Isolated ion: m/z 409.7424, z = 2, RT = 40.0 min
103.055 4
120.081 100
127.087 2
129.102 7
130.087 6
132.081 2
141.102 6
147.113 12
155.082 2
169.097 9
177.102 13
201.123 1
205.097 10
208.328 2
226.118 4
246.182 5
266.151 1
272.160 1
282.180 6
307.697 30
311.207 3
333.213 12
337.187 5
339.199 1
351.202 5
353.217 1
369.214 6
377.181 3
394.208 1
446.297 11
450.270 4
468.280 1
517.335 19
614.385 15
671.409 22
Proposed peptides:
#1 FGPALSVK [0.99]
Mods: none
Molecular formula: C39H63N9O10
Calculated monoisotopic mass: 817.4698 Da
Intensity explained: 90%
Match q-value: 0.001
Observed mass: 817.470 Da
Stretches of unproven order: none
Labelled peaks:
120.081 immonium F
127.087 internal GP-CO
129.102 y1-H2O
130.087 y1-NH3
141.102 internal PA-CO
147.113 y1
155.082 internal GP
169.097 internal PA
177.102 a2
201.123 internal LS
205.097 b2
226.118 internal GPA
246.182 y2
272.160 internal ALS
282.180 internal PAL
307.697 y6++
333.213 y3
369.214 internal PALS
446.297 y4
468.280 internal PALSV
517.335 y5
614.385 y6
671.409 y7

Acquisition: Species: Homo sapiens. Recorded for this sample: run type: fraction series; material: kidney cortex biopsy, pooled; fraction: gel slice 10. Digested with trypsin. The experiment used Q Exactive HF as its mass spectrometer.